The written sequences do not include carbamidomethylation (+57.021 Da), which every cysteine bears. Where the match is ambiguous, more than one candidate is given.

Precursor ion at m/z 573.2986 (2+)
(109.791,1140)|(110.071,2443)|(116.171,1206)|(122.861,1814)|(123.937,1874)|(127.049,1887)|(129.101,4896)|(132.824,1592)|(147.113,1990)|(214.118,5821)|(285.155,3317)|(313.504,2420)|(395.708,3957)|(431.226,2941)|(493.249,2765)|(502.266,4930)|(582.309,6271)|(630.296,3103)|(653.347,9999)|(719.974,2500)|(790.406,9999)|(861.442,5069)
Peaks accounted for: 582.309 y(5) | 653.347 y(6) +A | 790.406 y(7) +H | 395.708 y(7)++ | 861.442 y(8) +A | 431.226 y(8)++ | 502.266 y(10)++ +AA | 214.118 b(3) +AAA | 285.155 b(4) +A | 493.249 b(6) +AH | 110.071 H immonium
Putative peptide: AAAAAHAAQAHR
Estimated confidence: 0.99
Mods: none
Formula: C47H76N20O14
Calculated monoisotopic mass: 1144.5850 Da
Explained intensity: 70%
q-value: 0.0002
Source protein: Phosphatidylinositol 4-kinase type 2-alpha (PI4K2A, Q9BTU6)
Taxon: Homo sapiens
Neutral mass: 1144.583 Da
Peptide ends: one end was not made by the enzyme

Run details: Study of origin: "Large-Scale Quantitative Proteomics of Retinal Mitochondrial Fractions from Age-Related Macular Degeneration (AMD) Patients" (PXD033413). The analysed material came from Homo sapiens. Experimental condition: material: retinal pigment epithelium, organelle-enriched fraction; clinical group: no AMD (Minnesota Grading System stage 1). The proteins underwent trypsin digestion. Analysis was carried out on Orbitrap Fusion Lumos.